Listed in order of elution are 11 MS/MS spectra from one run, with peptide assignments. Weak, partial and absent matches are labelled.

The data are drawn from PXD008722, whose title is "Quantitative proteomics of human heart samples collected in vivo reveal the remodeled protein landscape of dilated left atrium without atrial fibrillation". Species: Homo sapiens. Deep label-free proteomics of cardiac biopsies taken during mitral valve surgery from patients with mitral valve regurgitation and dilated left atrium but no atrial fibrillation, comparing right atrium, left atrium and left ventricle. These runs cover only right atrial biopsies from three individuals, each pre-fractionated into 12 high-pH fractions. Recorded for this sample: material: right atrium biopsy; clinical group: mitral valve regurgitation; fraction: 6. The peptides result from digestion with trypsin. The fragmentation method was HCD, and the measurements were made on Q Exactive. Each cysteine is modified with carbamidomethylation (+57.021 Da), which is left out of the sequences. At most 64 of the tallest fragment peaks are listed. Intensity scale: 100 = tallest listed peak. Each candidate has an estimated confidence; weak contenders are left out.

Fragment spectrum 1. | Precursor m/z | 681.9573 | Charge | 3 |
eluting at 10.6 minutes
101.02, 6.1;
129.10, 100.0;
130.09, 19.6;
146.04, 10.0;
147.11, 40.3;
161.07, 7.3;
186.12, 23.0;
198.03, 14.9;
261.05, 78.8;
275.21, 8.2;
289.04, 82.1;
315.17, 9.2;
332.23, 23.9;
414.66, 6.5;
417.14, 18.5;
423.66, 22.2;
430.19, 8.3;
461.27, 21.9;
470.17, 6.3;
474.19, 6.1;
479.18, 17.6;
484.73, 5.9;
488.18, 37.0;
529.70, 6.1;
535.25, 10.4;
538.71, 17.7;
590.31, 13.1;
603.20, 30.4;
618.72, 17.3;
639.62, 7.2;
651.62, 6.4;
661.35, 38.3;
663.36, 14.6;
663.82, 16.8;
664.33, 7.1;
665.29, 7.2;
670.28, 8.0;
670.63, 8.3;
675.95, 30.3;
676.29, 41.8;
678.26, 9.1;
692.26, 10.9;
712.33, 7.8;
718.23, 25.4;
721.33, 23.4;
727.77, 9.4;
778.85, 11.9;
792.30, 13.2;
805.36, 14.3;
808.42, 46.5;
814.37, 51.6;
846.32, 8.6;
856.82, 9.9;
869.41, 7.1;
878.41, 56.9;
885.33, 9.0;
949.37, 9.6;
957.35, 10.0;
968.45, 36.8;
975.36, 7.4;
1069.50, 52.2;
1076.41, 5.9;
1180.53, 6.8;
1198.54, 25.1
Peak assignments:
y1 +K	147.11
y2 +K	275.21
y3 +G	332.23
y4 +E	461.27
y5 +E	590.31
y9	1069.50
y9^2	535.25
b9	975.36
b9^2	488.18
b13^2	727.77
b14^2 +E	792.30
b15^2 +E	856.82
b16^2 +G	885.33
b17^2 +K	949.37
y1-H2O	129.10
y1-NH3	130.09
b9-H2O	957.35
b9-H2O^2	479.18
prec-H2O^3	675.95
prec-NH3^3	676.29
internal EGK	315.17
Candidates:
  QN(deam)GSNDSDRYSDNEEGKK (very weak)

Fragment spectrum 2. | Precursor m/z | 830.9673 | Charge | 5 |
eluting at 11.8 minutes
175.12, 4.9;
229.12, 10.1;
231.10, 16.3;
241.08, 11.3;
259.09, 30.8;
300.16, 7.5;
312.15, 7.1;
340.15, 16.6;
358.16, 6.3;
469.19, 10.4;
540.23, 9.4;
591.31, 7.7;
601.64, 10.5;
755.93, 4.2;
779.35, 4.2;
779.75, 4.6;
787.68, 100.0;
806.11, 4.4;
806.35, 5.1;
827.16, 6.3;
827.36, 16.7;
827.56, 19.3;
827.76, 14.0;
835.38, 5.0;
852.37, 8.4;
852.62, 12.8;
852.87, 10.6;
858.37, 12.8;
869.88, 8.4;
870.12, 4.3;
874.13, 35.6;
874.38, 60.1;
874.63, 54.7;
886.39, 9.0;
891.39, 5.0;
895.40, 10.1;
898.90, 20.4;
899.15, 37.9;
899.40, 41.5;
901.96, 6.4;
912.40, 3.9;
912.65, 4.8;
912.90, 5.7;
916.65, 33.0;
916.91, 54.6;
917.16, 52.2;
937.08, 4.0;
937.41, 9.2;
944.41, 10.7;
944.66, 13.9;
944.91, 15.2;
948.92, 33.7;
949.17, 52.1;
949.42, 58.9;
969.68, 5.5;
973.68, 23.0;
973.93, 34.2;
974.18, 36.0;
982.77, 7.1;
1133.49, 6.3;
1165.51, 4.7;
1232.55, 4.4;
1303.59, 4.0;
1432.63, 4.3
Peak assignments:
y1 +R	175.12
y5	591.31
y7 +ED	835.38
y9^2 +ED	540.23
y19^3	787.68
y21^3 +PD	858.37
y22^3 +V	891.39
y23^3 +H	937.08
y24^3 +H	982.77
b2 +EE	259.09
b3 +V	358.16
b16^2	895.40
b2-H2O	241.08
b3-H2O	340.15
b4-H2O	469.19
b9-H2O	912.40
b16-H2O^2	886.39
a2	231.10
prec-H2O^5	827.16
prec-NH3^5	827.36
internal VEA	300.16
internal VPD	312.15
prec-NH3^5 isotope	827.56
prec-NH3^5 2nd isotope	827.76
y23^3 isotope	937.41
Candidates:
  EEVEAVSGEHHHHVPDHRHQGHRDEEEDEDVSTER selected as M+1 (strong)

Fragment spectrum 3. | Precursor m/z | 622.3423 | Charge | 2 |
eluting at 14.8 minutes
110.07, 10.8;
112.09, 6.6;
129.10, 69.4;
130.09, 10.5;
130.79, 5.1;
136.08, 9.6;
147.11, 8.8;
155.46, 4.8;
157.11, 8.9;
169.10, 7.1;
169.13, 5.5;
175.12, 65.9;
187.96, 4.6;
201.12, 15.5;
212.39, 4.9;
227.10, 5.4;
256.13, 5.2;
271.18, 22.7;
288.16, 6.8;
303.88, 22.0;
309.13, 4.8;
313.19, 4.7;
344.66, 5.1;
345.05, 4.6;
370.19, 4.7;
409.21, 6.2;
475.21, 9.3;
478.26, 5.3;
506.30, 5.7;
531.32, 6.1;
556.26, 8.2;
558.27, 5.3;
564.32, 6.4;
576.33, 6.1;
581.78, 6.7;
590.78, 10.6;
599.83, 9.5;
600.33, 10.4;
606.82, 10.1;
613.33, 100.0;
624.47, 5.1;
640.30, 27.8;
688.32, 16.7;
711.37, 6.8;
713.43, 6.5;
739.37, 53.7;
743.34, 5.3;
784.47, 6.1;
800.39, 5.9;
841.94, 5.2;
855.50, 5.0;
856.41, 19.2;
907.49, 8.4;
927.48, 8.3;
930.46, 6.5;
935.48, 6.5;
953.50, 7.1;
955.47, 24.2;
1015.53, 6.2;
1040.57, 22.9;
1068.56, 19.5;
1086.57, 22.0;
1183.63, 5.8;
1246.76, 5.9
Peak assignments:
y1 +R	175.12
y7	713.43
y8 +A	784.47
y9 +A	855.50
y10 +C	1015.53
y11 +A	1086.57
b7	688.32
b7^2	344.66
b9 +PA	856.41
b10 +V	955.47
b11 +I	1068.56
y1-H2O	157.11
y2-NH3	271.18
a10	927.48
a11	1040.57
prec-NH3^2	613.33
internal GTP	256.13
imm(R-NH3)	112.09
Candidates:
  RACAAGTPAVIR selected as M+1 (very strong)

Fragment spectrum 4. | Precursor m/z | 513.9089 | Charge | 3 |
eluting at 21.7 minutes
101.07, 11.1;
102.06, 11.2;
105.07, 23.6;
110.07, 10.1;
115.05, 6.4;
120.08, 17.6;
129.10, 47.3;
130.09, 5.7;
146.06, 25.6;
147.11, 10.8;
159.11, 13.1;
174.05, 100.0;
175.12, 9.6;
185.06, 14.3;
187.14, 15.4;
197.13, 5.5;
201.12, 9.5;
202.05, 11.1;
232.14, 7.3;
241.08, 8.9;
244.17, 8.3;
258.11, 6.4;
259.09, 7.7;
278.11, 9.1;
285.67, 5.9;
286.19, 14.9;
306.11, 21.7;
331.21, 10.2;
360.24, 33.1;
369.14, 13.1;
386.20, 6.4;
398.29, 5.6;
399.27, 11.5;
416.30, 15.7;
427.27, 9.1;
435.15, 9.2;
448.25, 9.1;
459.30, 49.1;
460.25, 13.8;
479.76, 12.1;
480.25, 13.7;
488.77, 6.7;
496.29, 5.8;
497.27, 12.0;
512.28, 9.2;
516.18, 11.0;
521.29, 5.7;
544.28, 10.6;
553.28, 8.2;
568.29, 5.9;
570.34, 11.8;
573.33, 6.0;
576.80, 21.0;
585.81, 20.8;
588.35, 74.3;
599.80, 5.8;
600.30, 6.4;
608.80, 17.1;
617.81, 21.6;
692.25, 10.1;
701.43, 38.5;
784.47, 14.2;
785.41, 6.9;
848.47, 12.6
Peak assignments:
y1 +K	147.11
y3 +GR	360.24
y4 +V	459.30
y5 +E	588.35
y6 +I	701.43
y7 +M(ox)	848.47
y8^2 +Q	488.77
y9^2 +E	553.28
y10^2 +E	617.81
b2 +SW(diox)	306.11
b3 +E	435.15
b5 +EQ	692.25
y1-H2O	129.10
y1-NH3	130.09
y2-NH3	286.19
y5-H2O	570.34
y5-H2O^2	285.67
y7-CH4SO	784.47
y8-H2O^2	479.76
y8-NH3^2	480.25
y9-CH4SO^2	521.29
y9-H2O^2	544.28
y10-CH4SO^2	585.81
y10-H2O^2	608.80
a2	278.11
imm(Q)	101.07
imm(E)	102.06
Candidates:
  SW(diox)EEQM(ox)IEVGRK (strong)

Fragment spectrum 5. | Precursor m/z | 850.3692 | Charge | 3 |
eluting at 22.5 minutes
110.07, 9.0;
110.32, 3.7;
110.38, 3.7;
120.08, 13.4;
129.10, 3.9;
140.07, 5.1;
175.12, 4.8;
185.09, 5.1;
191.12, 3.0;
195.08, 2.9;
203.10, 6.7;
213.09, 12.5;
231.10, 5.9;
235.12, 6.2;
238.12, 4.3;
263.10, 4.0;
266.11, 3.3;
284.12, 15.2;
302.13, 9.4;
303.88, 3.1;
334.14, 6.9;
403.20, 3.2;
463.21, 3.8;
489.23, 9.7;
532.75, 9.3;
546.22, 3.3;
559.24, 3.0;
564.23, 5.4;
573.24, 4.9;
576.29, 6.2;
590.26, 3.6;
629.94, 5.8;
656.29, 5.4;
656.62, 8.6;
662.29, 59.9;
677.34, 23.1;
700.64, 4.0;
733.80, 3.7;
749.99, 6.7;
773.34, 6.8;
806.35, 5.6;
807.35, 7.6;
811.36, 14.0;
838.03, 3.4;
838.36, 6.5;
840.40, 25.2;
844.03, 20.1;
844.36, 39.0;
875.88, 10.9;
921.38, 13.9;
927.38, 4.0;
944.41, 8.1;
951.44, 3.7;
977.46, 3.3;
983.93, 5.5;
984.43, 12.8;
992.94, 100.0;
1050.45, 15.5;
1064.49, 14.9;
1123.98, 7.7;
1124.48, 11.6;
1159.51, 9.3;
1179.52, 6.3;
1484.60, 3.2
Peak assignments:
y1 +R	175.12
y3 +CQ	463.21
y4 +L	576.29
y5 +T	677.34
y6 +Y	840.40
y7 +H	977.46
y7^2	489.23
y8 +S	1064.49
y8^2	532.75
y9 +D	1179.52
y9^2	590.26
y13^2	811.36
y14^2 +E	875.88
y15^2 +H	944.41
y16^2 +P	992.94
y17^2 +D	1050.45
y18^2 +F	1123.98
y19^2 +A	1159.51
y19^3	773.34
b2 +ET	231.10
b3 +A	302.13
b5 +FD	564.23
b8 +PHE	927.38
b13	1484.60
y16-H2O^2	983.93
b2-H2O	213.09
b3-H2O	284.12
b5-H2O	546.22
b13-H2O^2	733.80
a2	203.10
prec-H2O^3	844.03
prec-NH3^3	844.36
internal PH	235.12
internal FD	263.10
internal AFD	334.14
imm(H)	110.07
imm(F)	120.08
y16-H2O^2 isotope	984.43
y18^2 isotope	1124.48
Candidates:
  ETAFDPHEGRNDDSHYTLCQR selected as M+1 (very strong)

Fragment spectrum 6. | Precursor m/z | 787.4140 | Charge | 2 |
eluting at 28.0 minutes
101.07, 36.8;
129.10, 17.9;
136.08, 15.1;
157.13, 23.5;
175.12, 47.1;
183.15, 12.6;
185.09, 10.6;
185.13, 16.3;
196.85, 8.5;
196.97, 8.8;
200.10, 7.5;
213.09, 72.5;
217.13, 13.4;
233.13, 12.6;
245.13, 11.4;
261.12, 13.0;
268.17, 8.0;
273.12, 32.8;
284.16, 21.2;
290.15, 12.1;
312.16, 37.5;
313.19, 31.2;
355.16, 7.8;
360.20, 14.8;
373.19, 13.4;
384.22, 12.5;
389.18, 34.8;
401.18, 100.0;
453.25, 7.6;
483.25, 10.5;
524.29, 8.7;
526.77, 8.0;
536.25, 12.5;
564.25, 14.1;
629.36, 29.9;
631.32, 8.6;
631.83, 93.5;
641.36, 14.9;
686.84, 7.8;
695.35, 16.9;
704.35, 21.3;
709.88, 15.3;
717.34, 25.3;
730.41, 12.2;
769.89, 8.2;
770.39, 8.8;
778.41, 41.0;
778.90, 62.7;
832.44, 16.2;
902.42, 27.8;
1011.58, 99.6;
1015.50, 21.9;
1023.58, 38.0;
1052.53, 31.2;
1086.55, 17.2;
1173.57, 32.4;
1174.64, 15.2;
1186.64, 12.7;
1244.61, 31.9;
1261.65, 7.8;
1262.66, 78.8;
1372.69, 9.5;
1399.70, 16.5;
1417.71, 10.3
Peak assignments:
y1 +R	175.12
y3 +GQ	360.20
y11	1261.65
y11^2	631.32
y12^2 +Q	695.35
b2 +AL	185.13
b3 +Q	313.19
b4 +A	384.22
b13	1399.70
y5-NH3	717.34
y7-NH3	902.42
y8-NH3	1015.50
y9-NH3	1086.55
y10-NH3	1173.57
y11-NH3	1244.61
y12-NH3^2	686.84
b5-H2O	453.25
b6-H2O	524.29
a2	157.13
prec-H2O^2	778.41
prec-NH3^2	778.90
imm(Q)	101.07
Candidates:
  ALQASALNAW(diox)RGQR (weak)

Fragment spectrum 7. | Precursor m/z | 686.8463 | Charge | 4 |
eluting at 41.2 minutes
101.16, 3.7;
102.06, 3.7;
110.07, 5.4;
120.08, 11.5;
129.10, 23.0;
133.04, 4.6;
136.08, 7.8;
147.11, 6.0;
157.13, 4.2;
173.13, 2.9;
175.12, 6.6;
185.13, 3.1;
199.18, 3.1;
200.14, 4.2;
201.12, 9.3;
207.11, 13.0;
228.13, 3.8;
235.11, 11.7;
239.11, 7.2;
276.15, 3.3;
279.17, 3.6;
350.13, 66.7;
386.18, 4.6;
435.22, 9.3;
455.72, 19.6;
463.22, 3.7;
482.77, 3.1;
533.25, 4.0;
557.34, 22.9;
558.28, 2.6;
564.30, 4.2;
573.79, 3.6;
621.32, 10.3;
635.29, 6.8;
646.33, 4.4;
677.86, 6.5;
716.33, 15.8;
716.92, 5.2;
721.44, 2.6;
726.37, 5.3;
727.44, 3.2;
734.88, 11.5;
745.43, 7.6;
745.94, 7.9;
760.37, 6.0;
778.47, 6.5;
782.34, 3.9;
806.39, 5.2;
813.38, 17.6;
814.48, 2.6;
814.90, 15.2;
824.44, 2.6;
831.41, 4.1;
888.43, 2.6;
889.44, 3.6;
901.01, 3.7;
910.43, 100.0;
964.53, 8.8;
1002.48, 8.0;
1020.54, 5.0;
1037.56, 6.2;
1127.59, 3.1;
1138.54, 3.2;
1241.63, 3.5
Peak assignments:
y1 +R	175.12
y6	721.44
y7 +G	778.47
y9 +GE	964.53
y9^2	482.77
y10 +Y	1127.59
y10^2	564.30
y11 +N	1241.63
y11^2	621.32
y12^2 +L	677.86
y13^2 +N	734.88
y14^2 +C	814.90
b2 +TH	239.11
b3 +F	386.18
b4 +F	533.25
b5 +L	646.33
b6 +N	760.37
b7 +A	831.41
b8 +G	888.43
b9 +N	1002.48
b10^2 +L	558.28
y13-NH3^2	726.37
y14-NH3^2	806.39
internal KA	200.14
internal LN	228.13
internal YGE	350.13
imm(E)	102.06
imm(H)	110.07
imm(F)	120.08
imm(C(cam))	133.04
imm(Y)	136.08
b8 isotope	889.44
Candidates:
  THFFLNAGNLCNLNYGEGPKAHIR selected as M+1 (very strong)

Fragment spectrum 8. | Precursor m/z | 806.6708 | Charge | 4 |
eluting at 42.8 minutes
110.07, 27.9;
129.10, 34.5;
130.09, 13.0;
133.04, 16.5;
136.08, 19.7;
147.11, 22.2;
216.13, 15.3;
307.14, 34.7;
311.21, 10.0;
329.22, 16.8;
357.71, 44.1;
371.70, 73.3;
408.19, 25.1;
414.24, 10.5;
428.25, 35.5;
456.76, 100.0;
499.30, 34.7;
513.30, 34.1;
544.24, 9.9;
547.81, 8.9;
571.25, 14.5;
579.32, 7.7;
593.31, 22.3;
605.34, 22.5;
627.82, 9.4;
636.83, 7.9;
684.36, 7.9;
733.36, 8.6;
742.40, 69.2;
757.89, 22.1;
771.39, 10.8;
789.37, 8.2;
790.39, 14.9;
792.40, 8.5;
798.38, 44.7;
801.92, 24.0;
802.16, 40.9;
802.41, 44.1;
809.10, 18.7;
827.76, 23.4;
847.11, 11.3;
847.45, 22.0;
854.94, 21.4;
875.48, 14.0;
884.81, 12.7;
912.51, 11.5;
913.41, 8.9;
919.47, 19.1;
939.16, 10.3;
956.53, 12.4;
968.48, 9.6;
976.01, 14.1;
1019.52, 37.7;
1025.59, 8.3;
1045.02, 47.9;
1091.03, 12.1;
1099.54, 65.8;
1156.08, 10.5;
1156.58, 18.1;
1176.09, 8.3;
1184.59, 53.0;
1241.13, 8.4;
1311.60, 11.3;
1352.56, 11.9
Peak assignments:
y1 +K	147.11
y2 +C	307.14
y3 +T	408.19
y4 +Y	571.25
y7 +GGI	798.38
y8 +D	913.41
y12	1311.60
y15^2 +IRK	854.94
y16^2 +E	919.47
y17^2 +L	976.01
y18^2 +S	1019.52
y19^2 +C	1099.54
y19^3	733.36
y20^2 +I	1156.08
y21^2 +G	1184.59
y22^2 +L	1241.13
y22^3	827.76
b5	605.34
b6 +H	742.40
b6^2	371.70
b7^2 +L	428.25
b8 +G	912.51
b8^2	456.76
b9 +I	1025.59
b9^2	513.30
b10^2 +C	593.31
b11^2 +S	636.83
b13^2 +LE	757.89
b16^2 +IRK	956.53
b21^3	809.10
b23^3 +GG	847.11
b24^3 +I	884.81
b25^3 +Y	939.16
y1-H2O	129.10
y1-NH3	130.09
y19-NH3^2	1091.03
y21-NH3^2	1176.09
b11-H2O^2	627.82
b12-H2O^2	684.36
prec-H2O^4	801.92
prec-NH3^4	802.16
imm(H)	110.07
imm(C(cam))	133.04
imm(Y)	136.08
prec-NH3^4 isotope	802.41
b23^3 isotope	847.45
y20^2 isotope	1156.58
Candidates:
  YRALTHLGICSLEIRKPGPFDGGIYTCK selected as M+1 (very strong)

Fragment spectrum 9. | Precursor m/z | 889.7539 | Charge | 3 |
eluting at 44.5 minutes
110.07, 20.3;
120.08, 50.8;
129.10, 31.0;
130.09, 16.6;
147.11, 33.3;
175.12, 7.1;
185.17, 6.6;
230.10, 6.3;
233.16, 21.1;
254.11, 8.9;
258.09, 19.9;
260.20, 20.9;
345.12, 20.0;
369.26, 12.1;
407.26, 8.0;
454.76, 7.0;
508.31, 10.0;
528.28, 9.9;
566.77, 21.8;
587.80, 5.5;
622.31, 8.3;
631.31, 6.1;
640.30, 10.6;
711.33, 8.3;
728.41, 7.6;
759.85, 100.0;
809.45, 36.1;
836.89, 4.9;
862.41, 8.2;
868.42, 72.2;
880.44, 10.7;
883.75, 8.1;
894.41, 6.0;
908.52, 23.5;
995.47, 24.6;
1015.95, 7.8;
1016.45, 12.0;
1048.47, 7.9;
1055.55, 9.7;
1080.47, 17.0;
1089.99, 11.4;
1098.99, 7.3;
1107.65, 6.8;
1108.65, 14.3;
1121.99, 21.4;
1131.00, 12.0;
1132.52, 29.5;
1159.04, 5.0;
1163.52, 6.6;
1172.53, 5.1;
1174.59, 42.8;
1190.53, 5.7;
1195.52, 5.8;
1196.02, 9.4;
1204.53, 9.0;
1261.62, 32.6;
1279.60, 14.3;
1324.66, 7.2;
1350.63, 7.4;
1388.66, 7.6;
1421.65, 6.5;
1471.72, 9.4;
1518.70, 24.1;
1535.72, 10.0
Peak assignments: -
Candidates: no reliable match

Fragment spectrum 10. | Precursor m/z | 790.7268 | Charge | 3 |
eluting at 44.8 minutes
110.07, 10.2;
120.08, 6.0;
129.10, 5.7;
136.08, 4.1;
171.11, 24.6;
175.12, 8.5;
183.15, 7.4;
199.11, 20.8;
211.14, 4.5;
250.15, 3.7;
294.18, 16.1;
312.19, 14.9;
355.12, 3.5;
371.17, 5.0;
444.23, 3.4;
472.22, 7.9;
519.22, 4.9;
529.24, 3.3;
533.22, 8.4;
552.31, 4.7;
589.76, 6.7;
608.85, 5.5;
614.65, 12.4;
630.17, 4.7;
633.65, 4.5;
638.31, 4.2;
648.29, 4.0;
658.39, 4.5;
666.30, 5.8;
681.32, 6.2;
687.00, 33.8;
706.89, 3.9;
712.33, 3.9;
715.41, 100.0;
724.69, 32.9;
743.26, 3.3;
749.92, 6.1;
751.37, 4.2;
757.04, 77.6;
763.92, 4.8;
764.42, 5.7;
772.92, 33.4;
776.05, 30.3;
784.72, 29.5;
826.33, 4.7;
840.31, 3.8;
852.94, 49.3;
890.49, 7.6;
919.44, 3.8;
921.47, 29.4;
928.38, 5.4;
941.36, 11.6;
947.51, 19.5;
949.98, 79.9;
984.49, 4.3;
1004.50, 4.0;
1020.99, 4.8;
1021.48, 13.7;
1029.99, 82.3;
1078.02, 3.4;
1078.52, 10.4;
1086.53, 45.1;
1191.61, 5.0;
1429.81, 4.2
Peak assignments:
y1 +R	175.12
y8	890.49
y9 +G	947.51
y10^2 +R	552.31
y11^2 +I	608.85
y12^2 +V	658.39
y13 +N	1429.81
y13^2	715.41
y14^2 +N(deam)	772.92
y15^2 +C	852.94
y16^2 +H	921.47
y17^2 +G	949.98
y18^2 +C	1029.99
y18^3	687.00
y19^2 +L	1086.53
y19^3	724.69
y20^3 +P	757.04
b2 +TP	199.11
b3 +L	312.19
b4 +C	472.22
b5 +G	529.24
b6 +H	666.30
b7 +C	826.33
b8 +N(deam)	941.36
b12^2	712.33
b16^2	919.44
b18^2 +VA	1004.50
y13-NH3^2	706.89
y18-NH3^2	1021.48
y19-NH3^2	1078.02
b3-H2O	294.18
b6-H2O	648.29
a2	171.11
a4	444.23
a6	638.31
prec-H2O^3	784.72
internal PL-CO	183.15
internal PL	211.14
internal CGH	355.12
internal PLC	371.17
imm(H)	110.07
imm(F)	120.08
Candidates:
  TPLCGHCN(deam)NVIRGPFLVAMGR (very strong)

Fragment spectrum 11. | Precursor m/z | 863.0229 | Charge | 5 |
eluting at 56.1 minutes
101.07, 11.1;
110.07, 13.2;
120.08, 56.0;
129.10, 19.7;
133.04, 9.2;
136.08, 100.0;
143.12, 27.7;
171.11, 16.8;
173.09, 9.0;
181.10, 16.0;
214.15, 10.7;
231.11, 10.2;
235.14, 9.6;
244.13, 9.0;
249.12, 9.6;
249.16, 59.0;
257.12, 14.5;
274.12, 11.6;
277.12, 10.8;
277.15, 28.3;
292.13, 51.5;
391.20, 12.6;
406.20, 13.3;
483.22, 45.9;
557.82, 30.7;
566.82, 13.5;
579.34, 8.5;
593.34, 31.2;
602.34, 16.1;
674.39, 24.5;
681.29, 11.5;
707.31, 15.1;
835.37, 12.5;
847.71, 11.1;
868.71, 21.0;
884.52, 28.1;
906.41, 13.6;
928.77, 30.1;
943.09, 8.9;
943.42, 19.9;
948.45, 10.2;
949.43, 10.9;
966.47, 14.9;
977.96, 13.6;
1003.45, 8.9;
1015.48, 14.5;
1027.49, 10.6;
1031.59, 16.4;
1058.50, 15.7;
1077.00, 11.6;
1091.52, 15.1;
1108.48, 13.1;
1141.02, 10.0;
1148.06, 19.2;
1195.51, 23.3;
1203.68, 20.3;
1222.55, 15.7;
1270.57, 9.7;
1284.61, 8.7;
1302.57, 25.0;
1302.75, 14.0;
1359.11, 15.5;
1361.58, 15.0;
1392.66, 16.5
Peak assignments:
y2 +HT	257.12
y4 +PE	483.22
y6 +SH	707.31
y7 +Q	835.37
y8 +L	948.45
y9 +C	1108.48
y10 +S	1195.51
y15^2	906.41
y19^2	1141.02
y20^2 +Y	1222.55
y21^2 +C	1302.57
y21^3	868.71
y22^2 +I	1359.11
y24^3 +YQ	1003.45
b2 +GL	171.11
b6	674.39
b8 +PL	884.52
b9 +F	1031.59
b10^2 +T	566.82
b11 +A	1203.68
b11^2	602.34
b12 +V	1302.75
y21-CH4SO^2	1270.57
b10-H2O^2	557.82
b11-H2O^2	593.34
a2	143.12
internal TA	173.09
internal FT-H2O	231.11
internal DK	244.13
internal FT	249.12
internal IC	274.12
internal YQ	292.13
internal DKF	391.20
imm(Q)	101.07
imm(H)	110.07
imm(F)	120.08
imm(C(cam))	133.04
imm(Y)	136.08
Candidates:
  GLLDKFPLFTAVYQICYESRPVQEM(ox)LSCLQSHPEHT selected as M+1 (strong)